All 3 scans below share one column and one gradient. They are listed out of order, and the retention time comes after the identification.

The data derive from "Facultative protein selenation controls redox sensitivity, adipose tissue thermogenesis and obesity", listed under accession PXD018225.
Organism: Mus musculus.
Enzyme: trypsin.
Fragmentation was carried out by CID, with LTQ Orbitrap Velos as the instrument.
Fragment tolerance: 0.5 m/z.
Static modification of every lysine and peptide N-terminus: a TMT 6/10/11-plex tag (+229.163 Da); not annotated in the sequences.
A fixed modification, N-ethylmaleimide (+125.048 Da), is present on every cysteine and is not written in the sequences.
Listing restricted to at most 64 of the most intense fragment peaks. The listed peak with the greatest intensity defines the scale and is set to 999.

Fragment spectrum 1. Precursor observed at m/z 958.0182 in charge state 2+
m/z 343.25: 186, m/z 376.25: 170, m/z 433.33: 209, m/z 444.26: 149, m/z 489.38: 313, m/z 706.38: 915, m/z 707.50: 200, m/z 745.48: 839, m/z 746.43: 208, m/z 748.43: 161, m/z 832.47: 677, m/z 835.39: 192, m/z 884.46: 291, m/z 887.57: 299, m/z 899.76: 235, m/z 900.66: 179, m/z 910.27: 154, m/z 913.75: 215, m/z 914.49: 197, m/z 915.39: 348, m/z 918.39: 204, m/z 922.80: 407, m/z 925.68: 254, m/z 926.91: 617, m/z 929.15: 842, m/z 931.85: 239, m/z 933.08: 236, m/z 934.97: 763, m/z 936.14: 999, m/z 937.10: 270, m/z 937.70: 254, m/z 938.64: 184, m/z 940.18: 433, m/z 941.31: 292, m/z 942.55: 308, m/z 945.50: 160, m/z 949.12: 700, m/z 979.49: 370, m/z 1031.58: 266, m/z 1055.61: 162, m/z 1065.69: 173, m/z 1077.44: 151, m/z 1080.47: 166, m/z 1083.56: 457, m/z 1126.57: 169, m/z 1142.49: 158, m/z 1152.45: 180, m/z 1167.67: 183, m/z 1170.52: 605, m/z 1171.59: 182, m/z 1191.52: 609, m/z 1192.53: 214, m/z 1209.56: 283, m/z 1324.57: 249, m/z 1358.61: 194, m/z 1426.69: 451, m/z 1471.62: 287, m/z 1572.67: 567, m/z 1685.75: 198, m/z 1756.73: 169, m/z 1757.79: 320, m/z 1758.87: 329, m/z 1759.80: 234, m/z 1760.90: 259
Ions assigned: y1 +K = 376.25 | y2 +G = 433.33 | y5 +PNT = 745.48 | y6 +S = 832.47 | y7 +F = 979.49 | y8 +T = 1080.47 | y9 +T[+27.9949] = 1209.56 | y10 +D = 1324.57 | y11 +F = 1471.62 | y12 +T = 1572.67 | b1 +L = 343.25 | b2 +T = 444.26 | b4 +FD = 706.38 | b5 +T[+27.9949] = 835.39 | b7 +TF = 1083.56 | b8 +S = 1170.52 | b6-H2O = 918.39 | b8-H2O = 1152.45 | prec-H2O^2 = 949.12 | b4 iso1 = 707.50 | y5 iso1 = 746.43 | b8 iso1 = 1171.59
Best candidate: LTFDT[+27.9949]TFSPNTGK (confidence 0.90)
Elution time: 67.6 minutes

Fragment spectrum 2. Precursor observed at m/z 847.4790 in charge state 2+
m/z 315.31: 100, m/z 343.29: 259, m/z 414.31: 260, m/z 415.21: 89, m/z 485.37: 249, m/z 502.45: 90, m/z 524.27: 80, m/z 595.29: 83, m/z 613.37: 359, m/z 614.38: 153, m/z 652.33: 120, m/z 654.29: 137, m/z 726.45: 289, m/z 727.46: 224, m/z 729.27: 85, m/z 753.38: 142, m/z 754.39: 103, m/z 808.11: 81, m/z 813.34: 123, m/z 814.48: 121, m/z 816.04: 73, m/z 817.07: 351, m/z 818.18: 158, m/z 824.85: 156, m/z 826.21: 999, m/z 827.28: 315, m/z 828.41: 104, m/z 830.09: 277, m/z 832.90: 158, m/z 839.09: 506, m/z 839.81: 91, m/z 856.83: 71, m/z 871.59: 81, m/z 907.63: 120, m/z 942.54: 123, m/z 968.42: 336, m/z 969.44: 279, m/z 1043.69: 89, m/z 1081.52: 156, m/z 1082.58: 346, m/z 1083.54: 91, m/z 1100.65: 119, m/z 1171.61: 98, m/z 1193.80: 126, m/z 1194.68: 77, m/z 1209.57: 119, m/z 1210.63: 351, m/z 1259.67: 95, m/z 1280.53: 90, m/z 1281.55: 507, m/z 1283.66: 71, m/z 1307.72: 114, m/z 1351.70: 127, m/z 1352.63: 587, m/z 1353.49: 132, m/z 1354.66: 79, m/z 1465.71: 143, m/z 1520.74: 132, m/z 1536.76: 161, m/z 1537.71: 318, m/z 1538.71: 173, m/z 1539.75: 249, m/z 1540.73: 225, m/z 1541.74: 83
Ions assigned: y5 = 595.29 | y6 +G = 652.33 | y7 +T = 753.38 | y9 +SQ = 968.42 | y10 +L = 1081.52 | y11 +Q = 1209.57 | y12 +A = 1280.53 | y13 +A = 1351.70 | b1 +L = 343.29 | b2 +A = 414.31 | b3 +A = 485.37 | b4 +Q = 613.37 | b5 +L = 726.45 | b6 +S = 813.34 | b9-NH3 = 1082.58 | a1 = 315.31 | b2 iso1 = 415.21 | b4 iso1 = 614.38 | b9-NH3 iso1 = 1083.54
Best candidate: LAAQLSQTGSSVFR (confidence 0.99)
Elution time: 47.9 minutes

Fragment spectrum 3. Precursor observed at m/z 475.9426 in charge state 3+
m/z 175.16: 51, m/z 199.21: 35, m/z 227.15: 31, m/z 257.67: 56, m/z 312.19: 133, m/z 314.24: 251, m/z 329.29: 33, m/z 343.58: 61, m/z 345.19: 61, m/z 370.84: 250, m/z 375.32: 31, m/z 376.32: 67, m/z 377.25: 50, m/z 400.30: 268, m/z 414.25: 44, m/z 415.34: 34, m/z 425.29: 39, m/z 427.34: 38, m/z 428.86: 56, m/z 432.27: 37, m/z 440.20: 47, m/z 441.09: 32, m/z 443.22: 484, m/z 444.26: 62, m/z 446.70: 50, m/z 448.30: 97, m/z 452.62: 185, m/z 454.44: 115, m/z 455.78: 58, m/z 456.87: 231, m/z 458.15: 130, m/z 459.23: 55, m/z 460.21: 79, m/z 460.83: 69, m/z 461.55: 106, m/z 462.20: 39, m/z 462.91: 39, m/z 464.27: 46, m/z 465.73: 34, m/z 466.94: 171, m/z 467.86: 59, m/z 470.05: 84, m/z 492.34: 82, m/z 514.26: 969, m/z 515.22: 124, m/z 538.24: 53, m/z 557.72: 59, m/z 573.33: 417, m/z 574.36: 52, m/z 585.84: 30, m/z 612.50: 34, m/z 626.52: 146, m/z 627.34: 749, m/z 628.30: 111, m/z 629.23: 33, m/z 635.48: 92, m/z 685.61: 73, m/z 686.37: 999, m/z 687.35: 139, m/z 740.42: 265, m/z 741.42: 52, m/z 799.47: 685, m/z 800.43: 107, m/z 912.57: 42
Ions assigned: y1 +R = 175.16 | y2 +H = 312.19 | y3 +M = 443.22 | y4 +A = 514.26 | y4^2 = 257.67 | y5 +L = 627.34 | y5^2 = 314.24 | y6 +I = 740.42 | y6^2 = 370.84 | y7^2 +I = 427.34 | b1 +S[+27.9949] = 345.19 | b2 +D = 460.21 | b3 +I = 573.33 | b4 +I = 686.37 | b5 +I = 799.47 | b5^2 = 400.30 | b6 +L = 912.57 | b6^2 = 456.87 | b7^2 +A = 492.34 | b9^2 +MH = 626.52 | a2 = 432.27 | prec-H2O^3 = 470.05 | y3 iso1 = 444.26 | y4 iso1 = 515.22 | b3 iso1 = 574.36 | y5 iso1 = 628.30 | b4 iso1 = 687.35 | y6 iso1 = 741.42 | b5 iso1 = 800.43
Best candidate: S[+27.9949]DIIILAMHR (confidence 0.85) / anything else (confidence 0.15)
Elution time: 49.8 minutes